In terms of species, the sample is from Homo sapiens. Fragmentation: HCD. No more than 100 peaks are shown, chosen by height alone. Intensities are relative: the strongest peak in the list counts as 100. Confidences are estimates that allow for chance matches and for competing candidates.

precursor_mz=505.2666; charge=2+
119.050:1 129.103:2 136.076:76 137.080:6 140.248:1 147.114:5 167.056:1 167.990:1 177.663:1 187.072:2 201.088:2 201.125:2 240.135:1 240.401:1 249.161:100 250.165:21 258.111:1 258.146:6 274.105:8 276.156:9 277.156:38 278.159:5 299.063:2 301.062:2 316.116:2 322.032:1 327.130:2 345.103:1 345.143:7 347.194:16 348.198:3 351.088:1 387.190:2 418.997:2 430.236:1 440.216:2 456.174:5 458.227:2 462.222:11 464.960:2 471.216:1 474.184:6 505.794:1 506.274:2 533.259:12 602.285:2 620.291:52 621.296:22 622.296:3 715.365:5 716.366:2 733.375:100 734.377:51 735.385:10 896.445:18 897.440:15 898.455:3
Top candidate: LYLSADAEK
How sure: 99%
Modifications: none | Chemical formula: C45H72N10O16 | Theoretical neutral mass: 1008.5128 Da | Precursor mass error: +5.8 ppm | Explained intensity: 93% | Source protein: Cytosolic 5'-nucleotidase 1A (NT5C1A, Q9BXI3) | Location: 170-178 | Residues whose order the peaks leave open: none
What each peak is:
733.38 y(7)
249.16 a(2)
136.08 Y immonium
620.29 y(6)
734.38 y(7) isotope
277.16 b(2)
621.30 y(6) isotope
250.17 a(2) isotope
896.45 y(8)
347.19 y(3)
897.44 y(8) isotope
533.26 y(5)
462.22 y(4)
735.39 y(7) 2nd isotope
276.16 y(2)
274.11 internal SAD
345.14 internal SADA
137.08 Y immonium isotope
258.15 y(2)-H2O
278.16 b(2) isotope
147.11 y(1)
715.37 y(7)-H2O
348.20 y(3) isotope
622.30 y(6) 2nd isotope
129.10 y(1)-H2O
387.19 internal LSAD
716.37 y(7)-H2O isotope
187.07 internal AD
201.09 internal AE
201.13 internal LS
316.12 internal DAE
602.29 y(6)-H2O
258.11 internal ADA